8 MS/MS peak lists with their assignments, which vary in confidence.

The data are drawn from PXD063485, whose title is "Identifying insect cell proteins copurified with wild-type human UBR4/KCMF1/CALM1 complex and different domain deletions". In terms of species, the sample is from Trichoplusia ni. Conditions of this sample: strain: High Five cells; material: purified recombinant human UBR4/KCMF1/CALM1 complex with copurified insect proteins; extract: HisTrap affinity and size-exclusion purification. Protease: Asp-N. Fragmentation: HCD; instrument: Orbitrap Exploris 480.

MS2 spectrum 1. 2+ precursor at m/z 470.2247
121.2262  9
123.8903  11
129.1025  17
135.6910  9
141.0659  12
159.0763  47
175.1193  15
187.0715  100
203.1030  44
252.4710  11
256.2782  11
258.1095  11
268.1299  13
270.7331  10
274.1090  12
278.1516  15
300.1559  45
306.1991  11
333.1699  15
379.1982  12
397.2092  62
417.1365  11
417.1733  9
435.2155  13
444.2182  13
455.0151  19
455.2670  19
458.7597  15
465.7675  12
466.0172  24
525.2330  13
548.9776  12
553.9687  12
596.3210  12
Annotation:
159.0763  a2
187.0715  b2
203.1030  y2
258.1095  b3
300.1559  y3
379.1982  y4-H2O
397.2092  y4
525.2330  b6-H2O
First choice: DAAPTSPPPS (99%)
Precursor error: +0.3 ppm; Matched intensity: 49%; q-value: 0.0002

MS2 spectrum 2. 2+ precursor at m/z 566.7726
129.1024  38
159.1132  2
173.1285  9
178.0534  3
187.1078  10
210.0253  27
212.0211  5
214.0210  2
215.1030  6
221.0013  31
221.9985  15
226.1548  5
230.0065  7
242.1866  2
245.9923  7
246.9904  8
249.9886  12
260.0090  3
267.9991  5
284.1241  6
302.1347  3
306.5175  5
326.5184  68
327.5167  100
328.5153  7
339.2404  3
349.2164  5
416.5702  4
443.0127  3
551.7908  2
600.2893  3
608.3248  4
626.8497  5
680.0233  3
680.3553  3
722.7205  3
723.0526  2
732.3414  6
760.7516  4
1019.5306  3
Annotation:
187.1078  a2
215.1030  b2
284.1241  b3-H2O
302.1347  b3
732.3414  y6
First choice: DVSVPDHHLN (90%)
Precursor error: -0.2 ppm; Matched intensity: 7%; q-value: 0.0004

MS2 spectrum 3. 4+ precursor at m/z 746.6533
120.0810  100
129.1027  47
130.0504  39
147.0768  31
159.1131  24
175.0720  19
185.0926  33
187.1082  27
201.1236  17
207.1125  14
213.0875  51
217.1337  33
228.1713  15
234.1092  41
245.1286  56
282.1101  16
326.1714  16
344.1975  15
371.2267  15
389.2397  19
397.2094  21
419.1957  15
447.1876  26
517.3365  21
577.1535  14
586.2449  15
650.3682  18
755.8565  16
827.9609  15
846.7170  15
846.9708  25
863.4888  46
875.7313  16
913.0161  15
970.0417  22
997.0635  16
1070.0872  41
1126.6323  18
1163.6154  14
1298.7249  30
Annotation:
120.0810  immonium F
130.0504  y1-H2O
159.1131  int VS-CO
175.0720  a2
185.0926  int SP
187.1082  int VS
217.1337  int PF-CO
228.1713  int VK
245.1286  int PF
282.1101  b3-H2O
344.1975  int PFV
371.2267  y3-H2O
389.2397  y3
419.1957  a4
447.1876  b4
517.3365  y4
827.9609  y14 2+
863.4888  y15 2+
913.0161  y16 2+
970.0417  y17 2+
1070.0872  y19 2+
1126.6323  y20 2+
1298.7249  y11
First choice: DSPFVSVIAENVAEVKPEDIDVIKKLE (90%)
Precursor error: +1.3 ppm; Matched intensity: 63%; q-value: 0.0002

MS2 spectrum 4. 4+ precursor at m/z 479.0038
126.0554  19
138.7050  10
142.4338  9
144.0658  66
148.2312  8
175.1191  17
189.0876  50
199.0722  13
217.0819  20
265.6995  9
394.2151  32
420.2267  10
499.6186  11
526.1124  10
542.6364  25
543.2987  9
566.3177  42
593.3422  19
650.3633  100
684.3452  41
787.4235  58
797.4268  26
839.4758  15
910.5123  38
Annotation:
175.1191  y1
189.0876  a2
199.0722  b2-H2O
217.0819  b2
394.2151  y7 2+
499.6186  y14 3+
542.6364  y15 3+
566.3177  y16 3+
593.3422  y5
650.3633  y6
787.4235  y7
First choice: DTAEARAANILHGLGFTR (90%)
Precursor error: -2.8 ppm; Matched intensity: 59%; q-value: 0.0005

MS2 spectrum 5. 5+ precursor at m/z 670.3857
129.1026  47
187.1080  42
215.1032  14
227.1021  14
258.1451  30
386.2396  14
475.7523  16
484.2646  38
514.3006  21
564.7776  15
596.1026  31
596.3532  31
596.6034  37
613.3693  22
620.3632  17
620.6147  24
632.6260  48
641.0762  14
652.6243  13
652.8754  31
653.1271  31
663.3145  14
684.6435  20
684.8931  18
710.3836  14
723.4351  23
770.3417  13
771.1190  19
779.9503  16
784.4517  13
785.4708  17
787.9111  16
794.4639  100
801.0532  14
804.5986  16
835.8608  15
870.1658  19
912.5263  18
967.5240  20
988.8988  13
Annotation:
187.1080  a2
215.1032  b2
258.1451  y3
386.2396  y4
475.7523  y9-NH3 2+
484.2646  y9 2+
514.3006  y5
613.3693  y6
710.3836  int PEQVQK
794.4639  b22 3+
912.5263  b25 3+
967.5240  y9
First choice: DVMAARQAKKLAKQKGKTKDIAPEQVQKPAA (60%)

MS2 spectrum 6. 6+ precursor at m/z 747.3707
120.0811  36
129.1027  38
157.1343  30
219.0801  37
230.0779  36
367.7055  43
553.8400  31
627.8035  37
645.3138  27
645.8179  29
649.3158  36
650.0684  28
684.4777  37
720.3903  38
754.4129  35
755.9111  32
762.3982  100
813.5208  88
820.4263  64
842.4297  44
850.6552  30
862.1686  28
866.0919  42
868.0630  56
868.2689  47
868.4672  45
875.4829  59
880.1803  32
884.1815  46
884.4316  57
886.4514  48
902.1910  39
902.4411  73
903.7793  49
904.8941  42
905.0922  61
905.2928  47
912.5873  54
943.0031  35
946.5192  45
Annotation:
120.0811  immonium F
219.0801  a2
553.8400  y10 2+
649.3158  b5
684.4777  y6
720.3903  y13 2+
755.9111  y14 2+
762.3982  b6
813.5208  y7
820.4263  y15 2+
866.0919  b23 3+
875.4829  b7
903.7793  b24 3+
912.5873  y8
946.5192  b8
First choice: DMVRFLLAAGADREHKTDEMHTALMEASMDGHVEVARLLL (90%)
Precursor error: -3.6 ppm; Matched intensity: 42%; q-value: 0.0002

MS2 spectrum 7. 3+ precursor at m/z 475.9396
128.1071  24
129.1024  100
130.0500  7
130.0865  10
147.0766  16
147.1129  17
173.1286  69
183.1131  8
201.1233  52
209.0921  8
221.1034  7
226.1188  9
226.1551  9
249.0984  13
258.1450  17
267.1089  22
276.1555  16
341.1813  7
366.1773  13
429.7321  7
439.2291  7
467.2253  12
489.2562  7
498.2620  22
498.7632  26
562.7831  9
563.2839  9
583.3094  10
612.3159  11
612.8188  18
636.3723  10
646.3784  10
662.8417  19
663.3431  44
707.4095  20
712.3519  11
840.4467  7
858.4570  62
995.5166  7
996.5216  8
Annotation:
201.1233  a2
First choice: DLKIAKGPGSPKQS (50%)

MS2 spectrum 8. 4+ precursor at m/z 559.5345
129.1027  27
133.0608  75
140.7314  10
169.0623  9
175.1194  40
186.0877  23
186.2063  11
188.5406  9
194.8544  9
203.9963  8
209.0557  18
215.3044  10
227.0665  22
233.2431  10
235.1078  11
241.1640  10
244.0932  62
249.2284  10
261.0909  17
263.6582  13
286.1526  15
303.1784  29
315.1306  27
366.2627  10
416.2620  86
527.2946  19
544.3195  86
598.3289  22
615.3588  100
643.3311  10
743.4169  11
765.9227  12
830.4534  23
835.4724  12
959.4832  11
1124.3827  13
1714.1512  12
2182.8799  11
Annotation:
175.1194  y1
186.0877  int AN
227.0665  b2-NH3
244.0932  b2
261.0909  int ME
286.1526  y2-NH3
303.1784  y2
315.1306  b3
416.2620  y3
527.2946  y4-NH3
544.3195  y4
598.3289  y5-NH3
615.3588  y5
743.4169  y6
765.9227  y13 2+
830.4534  y7
959.4832  y8
First choice: DQANEFKAKIMESQAQLQR (99%)
Precursor error: -1.1 ppm; Matched intensity: 66%; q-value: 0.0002